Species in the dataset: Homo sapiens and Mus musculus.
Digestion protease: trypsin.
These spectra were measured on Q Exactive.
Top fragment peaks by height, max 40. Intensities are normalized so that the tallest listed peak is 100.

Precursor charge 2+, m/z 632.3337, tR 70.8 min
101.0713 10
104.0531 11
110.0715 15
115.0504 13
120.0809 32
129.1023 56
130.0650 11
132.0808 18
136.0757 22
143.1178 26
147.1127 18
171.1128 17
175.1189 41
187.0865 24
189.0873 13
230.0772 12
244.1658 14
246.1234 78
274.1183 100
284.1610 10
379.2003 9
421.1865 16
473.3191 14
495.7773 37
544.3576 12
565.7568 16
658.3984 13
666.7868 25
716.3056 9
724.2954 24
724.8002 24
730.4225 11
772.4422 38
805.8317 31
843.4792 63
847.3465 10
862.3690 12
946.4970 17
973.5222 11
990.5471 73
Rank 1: SWFANNAGLKR
Probability correct: 0.99
Formula: C57H86N18O15; Error: +0.7 ppm; Share of listed intensity explained: 57%; Neutral mass: 1262.653 Da
Annotation: imm. F 120.0809 | int GL-28 143.1178 | int GL 171.1128 | y1 175.1189 | a2 246.1234 | b2 274.1183 | b3 421.1865 | y4 473.3191 | y9^2+ 495.7773 | y5 544.3576 | y6 658.3984 | y7 772.4422 | y8 843.4792 | y9-17 973.5222 | y9 990.5471